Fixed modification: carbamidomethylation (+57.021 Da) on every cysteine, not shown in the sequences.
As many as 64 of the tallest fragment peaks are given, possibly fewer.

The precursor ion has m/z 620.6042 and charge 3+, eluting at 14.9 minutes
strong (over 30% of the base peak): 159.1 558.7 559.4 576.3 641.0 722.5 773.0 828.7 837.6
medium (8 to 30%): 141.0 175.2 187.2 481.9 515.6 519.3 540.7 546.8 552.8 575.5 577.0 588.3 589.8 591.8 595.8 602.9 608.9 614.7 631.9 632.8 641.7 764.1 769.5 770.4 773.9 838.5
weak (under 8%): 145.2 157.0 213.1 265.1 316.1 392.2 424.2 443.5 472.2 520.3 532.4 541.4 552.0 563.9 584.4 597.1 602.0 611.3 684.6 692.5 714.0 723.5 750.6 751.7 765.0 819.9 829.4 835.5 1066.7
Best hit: GEETYEAHCTSTYRR
Certainty: 99%
Close rivals: none
Mods: only the fixed ones; Chemical formula: C76H114N24O29S; Share of listed intensity explained: 55%; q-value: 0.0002; Residues the ladder does not order: G1-E2, C9-T10, S11-R14
Matched peaks: 159.1 (a(2)); 175.2 (y(1)); 187.2 (b(2)); 316.1 (b(3)); 472.2 (y(7)^2); 540.7 (y(8)^2); 558.7 (y(13)^3); 576.3 (y(9)^2); 589.8 (b(10)^2); 614.7 (precursor-H2O^3); 631.9 (y(10)-H2O^2); 641.0 (y(10)^2); 722.5 (y(11)^2); 764.1 (y(12)-H2O^2); 773.0 (y(12)^2); 828.7 (y(13)-H2O^2); 837.6 (y(13)^2)

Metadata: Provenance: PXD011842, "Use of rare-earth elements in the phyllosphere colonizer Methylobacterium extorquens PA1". The sample derives from Methylorubrum extorquens PA1. Conditions of this sample: strain: PA1; material: bacterial cells; setting: in planta (Arabidopsis thaliana phyllosphere). Peptides were produced with trypsin as the protease. The spectra come from Orbitrap Fusion, and fragmentation was by HCD. Expect fragment mass errors of up to 0.5 m/z.